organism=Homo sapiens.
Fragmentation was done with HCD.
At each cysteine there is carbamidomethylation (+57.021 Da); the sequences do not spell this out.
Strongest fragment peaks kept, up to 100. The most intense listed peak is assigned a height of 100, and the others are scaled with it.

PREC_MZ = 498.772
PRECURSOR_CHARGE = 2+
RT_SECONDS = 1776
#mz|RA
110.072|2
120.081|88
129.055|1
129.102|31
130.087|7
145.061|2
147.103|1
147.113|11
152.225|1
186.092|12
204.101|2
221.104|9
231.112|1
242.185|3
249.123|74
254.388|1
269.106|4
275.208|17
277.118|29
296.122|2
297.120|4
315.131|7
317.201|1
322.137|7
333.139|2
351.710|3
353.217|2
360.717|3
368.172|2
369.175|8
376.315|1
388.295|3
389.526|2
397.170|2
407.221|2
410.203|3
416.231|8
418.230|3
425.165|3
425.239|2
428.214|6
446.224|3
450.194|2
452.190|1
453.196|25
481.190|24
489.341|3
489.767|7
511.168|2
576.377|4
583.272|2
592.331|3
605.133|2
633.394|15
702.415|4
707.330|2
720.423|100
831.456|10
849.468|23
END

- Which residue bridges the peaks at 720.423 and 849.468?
  For a gap of 129.045, the match is glutamate (E), with residue mass 129.043.

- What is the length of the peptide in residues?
  9 residues.

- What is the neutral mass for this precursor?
  Neutral mass = 2 × (m/z − 1.00728) = 995.529 Da.

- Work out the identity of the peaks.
  720.423,y7
120.081,immonium F
249.123,a2
129.102,y1-H2O
277.118,b2
849.468,y8
275.208,y2
633.394,y6
147.113,y1
831.456,y8-H2O
416.231,y8-H2O²⁺
489.767,precursor-H2O²⁺
130.087,y1-NH3
576.377,y5
702.415,y7-H2O
360.717,y7²⁺
489.341,y4
242.185,internal LK
351.710,y7-H2O²⁺
388.295,y3
333.139,internal SGST
425.239,y8²⁺
145.061,internal SG
317.201,y6²⁺

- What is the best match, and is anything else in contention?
  * FESGSTLKK: 99%

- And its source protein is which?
  Ubiquitin carboxyl-terminal hydrolase isozyme L3 (UCHL3, P15374), residues 113 to 121.

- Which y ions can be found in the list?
  y1, y2, y3, y4, y5, y6, y7 and y8.